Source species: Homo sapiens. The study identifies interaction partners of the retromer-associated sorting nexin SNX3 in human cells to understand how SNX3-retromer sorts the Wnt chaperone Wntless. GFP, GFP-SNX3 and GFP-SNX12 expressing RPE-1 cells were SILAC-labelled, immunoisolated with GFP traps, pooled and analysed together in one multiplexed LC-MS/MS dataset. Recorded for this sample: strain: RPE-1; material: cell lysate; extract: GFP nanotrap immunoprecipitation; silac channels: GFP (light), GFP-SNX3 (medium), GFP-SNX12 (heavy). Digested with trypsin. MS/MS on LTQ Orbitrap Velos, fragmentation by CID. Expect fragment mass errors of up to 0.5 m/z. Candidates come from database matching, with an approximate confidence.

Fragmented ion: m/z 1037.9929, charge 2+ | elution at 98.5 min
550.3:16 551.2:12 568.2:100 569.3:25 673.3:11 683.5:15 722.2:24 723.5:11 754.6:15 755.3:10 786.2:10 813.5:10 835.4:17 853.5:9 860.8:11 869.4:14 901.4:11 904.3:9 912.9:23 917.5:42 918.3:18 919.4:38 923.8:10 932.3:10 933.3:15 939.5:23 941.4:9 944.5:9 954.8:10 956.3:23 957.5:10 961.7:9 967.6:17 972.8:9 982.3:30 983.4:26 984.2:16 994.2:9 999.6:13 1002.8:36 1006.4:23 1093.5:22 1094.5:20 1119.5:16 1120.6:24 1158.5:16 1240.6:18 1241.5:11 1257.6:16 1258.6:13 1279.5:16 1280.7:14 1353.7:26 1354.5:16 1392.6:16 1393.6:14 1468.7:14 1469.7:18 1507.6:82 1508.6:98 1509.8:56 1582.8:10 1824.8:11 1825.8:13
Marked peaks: y5 = 568.2 | y6 = 683.5 | y8 = 956.3 | y9 = 1093.5 | y10 = 1240.6 | y11 = 1353.7 | y12 = 1468.7 | y15 = 1824.8 | y15^2+ = 912.9 | b6 = 722.2 | b7 = 835.4 | b8 = 982.3 | b9 = 1119.5 | b10 = 1279.5 | b11 = 1392.6 | b12 = 1507.6 | b15^2+ = 917.5 | y5-H2O = 550.3 | y5 isotope = 569.3 | y10 isotope = 1241.5 | b10 isotope = 1280.7 | y11 isotope = 1354.5 | b11 isotope = 1393.6 | y15 isotope = 1825.8
Matches:
#1 HLNEIDLFHC[+57.0215]IDPNDSK[+8.0142] | very strong
Formula: C83[13C]6H135N23[15N]2O30S
Calculated monoisotopic mass: 2073.9669 Da
Matched intensity: 46%
Backbone bonds with an ion: 10 of 16
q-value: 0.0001
Order not shown by the fragments: H1-L2, N3-I5, P13-D15, S16-K17